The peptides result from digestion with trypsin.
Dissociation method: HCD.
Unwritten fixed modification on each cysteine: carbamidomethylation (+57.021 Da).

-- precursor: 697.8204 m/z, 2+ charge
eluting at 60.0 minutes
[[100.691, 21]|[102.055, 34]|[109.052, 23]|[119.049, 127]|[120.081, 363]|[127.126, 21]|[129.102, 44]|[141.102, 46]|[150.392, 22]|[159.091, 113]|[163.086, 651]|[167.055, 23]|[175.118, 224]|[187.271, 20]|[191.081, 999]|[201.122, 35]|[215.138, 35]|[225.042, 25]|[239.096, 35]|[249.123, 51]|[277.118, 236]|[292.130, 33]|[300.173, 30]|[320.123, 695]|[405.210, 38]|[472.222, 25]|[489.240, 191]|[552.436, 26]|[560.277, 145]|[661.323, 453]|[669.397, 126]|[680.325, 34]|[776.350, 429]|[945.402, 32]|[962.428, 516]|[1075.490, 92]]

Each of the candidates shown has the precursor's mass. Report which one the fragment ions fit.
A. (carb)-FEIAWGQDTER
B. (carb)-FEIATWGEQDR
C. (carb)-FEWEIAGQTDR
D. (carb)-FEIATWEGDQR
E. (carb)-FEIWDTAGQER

Option E: (carb)-FEIWDTAGQER.

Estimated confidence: 0.99
Fragment assignments: b1 (191.081) | b2 (320.123) | a1 (163.086) | y8 (962.428) | y6 (661.323) | y7 (776.350) | F immonium (120.081) | y1 (175.118) | y4 (489.240) | y5 (560.277) | W immonium (159.091) | a3 (405.210) | E immonium (102.055) | a2 (292.130) | b8-H2O (945.402)